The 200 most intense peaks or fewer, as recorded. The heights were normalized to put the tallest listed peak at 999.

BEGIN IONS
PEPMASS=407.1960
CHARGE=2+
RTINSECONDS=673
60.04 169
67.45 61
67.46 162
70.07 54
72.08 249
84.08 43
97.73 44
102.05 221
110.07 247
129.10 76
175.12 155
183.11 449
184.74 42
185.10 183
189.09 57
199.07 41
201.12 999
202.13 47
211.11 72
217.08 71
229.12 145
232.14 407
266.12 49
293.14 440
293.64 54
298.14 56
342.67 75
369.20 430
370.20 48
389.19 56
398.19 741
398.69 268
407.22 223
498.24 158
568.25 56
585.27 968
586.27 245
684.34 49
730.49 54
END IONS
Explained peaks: 175.12 y1+ +R, 232.14 y2+ +G, 369.20 y3+ +H, 498.24 y4+ +E, 585.27 y5+ +S, 293.14 y5++, 684.34 y6+ +V, 342.67 y6++, 229.12 b2+ +EV, 211.11 b2-H2O+, 298.14 b3-H2O+, 102.05 a1+, 201.12 a2+, 398.19 p-H2O++, 189.09 SE-CO internal, 199.07 SE-H2O internal, 217.08 SE internal, 60.04 imm(S), 72.08 imm(V), 110.07 imm(H), 202.13 a2+ M+1, 293.64 y5++ M+1, 370.20 y3+ M+1, 398.69 p-H2O++ M+1, 586.27 y5+ M+1
First choice: EVSEHGR - 0.99
Modified residues: none
Intensity explained: 81%
Bond coverage: 6 of 6
Protein match: Ubiquitin carboxyl-terminal hydrolase 9X (USP9X, Q93008)
Protein positions: 2167-2173
Measured neutral mass: 812.377 Da
Order not fixed by the main ion series: none

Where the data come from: The sample analysed here came from Homo sapiens. Conditions of this sample: strain: M9-ENL1; material: cell lysate; extract: neutravidin pull-down with biotinylated micheliolide probe. The sample was digested using trypsin. Precursors were fragmented using HCD; instrument: Q Exactive Plus.